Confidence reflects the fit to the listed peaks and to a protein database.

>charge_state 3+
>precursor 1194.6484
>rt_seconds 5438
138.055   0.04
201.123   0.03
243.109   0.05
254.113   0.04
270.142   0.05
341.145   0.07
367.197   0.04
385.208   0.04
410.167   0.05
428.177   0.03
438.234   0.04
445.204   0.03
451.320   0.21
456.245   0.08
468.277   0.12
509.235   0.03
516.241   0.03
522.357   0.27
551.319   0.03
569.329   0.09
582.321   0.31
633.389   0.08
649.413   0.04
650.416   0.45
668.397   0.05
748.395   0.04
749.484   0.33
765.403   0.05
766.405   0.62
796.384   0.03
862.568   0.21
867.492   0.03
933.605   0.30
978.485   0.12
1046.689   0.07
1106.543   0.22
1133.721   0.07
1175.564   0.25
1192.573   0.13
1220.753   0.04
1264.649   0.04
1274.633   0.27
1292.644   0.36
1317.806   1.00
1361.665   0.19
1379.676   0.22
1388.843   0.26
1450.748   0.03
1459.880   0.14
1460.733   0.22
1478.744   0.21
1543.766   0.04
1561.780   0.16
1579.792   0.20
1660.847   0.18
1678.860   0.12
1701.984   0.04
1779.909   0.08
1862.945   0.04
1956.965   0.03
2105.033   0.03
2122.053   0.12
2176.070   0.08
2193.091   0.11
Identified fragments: 451.320 -> y1, 522.357 -> y2, 650.416 -> y3, 749.484 -> y4, 862.568 -> y5, 933.605 -> y6, 1046.689 -> y7, 1133.721 -> y8, 1220.753 -> y9, 1317.806 -> y10, 1388.843 -> y11, 1459.880 -> y12, 1701.984 -> y14, 468.277 -> b1, 582.321 -> b2, 766.405 -> b4, 978.485 -> b6, 1106.543 -> b7, 1292.644 -> b9, 1379.676 -> b10, 1478.744 -> b11, 1579.792 -> b12, 1678.860 -> b13, 1779.909 -> b14, 633.389 -> y3-17, 748.395 -> b4-18, 1175.564 -> b8-18, 1274.633 -> b9-18, 1361.665 -> b10-18, 1460.733 -> b11-18, 1561.780 -> b12-18, 1660.847 -> b13-18, 1862.945 -> b15-18, 2105.033 -> b17-18, 2176.070 -> b18-18, 1264.649 -> a9, 1450.748 -> a11, 201.123 -> int. VT, 243.109 -> int. NQ, 341.145 -> int. PDQ, 385.208 -> int. PSSI, 428.177 -> int. SPDQ, 445.204 -> int. TTNQ, 456.245 -> int. PSSIA, 569.329 -> int. PSSIAL
Best match: [TMTpro]-YNPSPDQSVSVTVTTNQAAPSSIALVQAK[TMTpro]
Certainty: 99%
Modified residues: a TMTpro tag on the N-terminus and a TMTpro tag on K29
Molecular formula: C144[13C]14H259N37[15N]4O52
Organism: Rattus norvegicus
Measured neutral mass: 3580.923 Da
Stretches of unproven order: P3-S4, P5-D6, S8-V9, N16-Q17

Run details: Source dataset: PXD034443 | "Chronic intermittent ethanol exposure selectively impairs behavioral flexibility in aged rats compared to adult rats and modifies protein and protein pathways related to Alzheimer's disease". The sample was prepared from Rattus norvegicus. Experimental condition: material: hippocampus; time: young adult (8 weeks old at start); tmt mix: ethanol gavage and water gavage rats; fraction: 6. The digesting enzyme was trypsin. What were the spectra measured on? Q Exactive HF.